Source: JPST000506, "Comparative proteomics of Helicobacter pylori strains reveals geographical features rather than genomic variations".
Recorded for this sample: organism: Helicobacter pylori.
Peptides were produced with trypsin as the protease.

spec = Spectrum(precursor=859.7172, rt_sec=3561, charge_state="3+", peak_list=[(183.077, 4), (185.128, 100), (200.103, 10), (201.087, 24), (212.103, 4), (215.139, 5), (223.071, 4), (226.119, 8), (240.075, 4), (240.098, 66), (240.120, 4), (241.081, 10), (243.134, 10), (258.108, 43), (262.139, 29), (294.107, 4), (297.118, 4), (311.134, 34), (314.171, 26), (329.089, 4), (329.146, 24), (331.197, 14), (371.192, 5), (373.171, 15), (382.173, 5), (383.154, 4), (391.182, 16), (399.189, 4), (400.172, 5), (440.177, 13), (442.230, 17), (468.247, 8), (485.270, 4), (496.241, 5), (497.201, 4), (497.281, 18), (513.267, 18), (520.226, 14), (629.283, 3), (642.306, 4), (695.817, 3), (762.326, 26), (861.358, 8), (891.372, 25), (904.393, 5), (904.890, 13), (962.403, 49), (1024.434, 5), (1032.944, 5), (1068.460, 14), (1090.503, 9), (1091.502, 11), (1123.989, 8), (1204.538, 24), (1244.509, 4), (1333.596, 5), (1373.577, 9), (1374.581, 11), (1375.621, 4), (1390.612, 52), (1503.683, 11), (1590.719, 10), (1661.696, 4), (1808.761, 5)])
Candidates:
* ALEQAEQGC(+57.02)SIGENKAENQEEDK	confident
Formula: C102H165N31O45S
Share of listed intensity explained: 82%
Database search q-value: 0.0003
Neutral mass: 2576.130 Da
Order taken from the database: A1-L2, G8-C9, N18-Q19, D22-K23
Assigned peaks: 185.128 b2 | 240.098 internal EQ-H2O | 1390.612 y12 | 962.403 y8 | 258.108 internal EQ | 311.134 internal EQA-H2O | 262.139 y2 | 762.326 y6 | 314.171 b3 | 891.372 y7 | 329.146 internal EQA | 201.087 internal AE | 1204.538 y10 | 513.267 b5 | 442.230 b4 | 391.182 y3 | 373.171 y3-H2O | 520.226 y4 | 1068.460 y19 2+ | 1374.581 b13 M+1 | 1503.683 y13 | 1091.502 y9 M+1 | 1590.719 y14 | 243.134 internal LE | 200.103 internal QA | 1090.503 y9 | 1373.577 b13 | 1123.989 y20-NH3 2+ | 371.192 internal LEQ | 1024.434 y18-NH3 2+ | 904.393 y16 2+ | 1032.944 y18 2+ | 496.241 b5-NH3 | 1333.596 y11 | 215.139 internal LE-CO | 642.306 b6 | 485.270 a5 | 183.077 internal AE-H2O | 695.817 y12 2+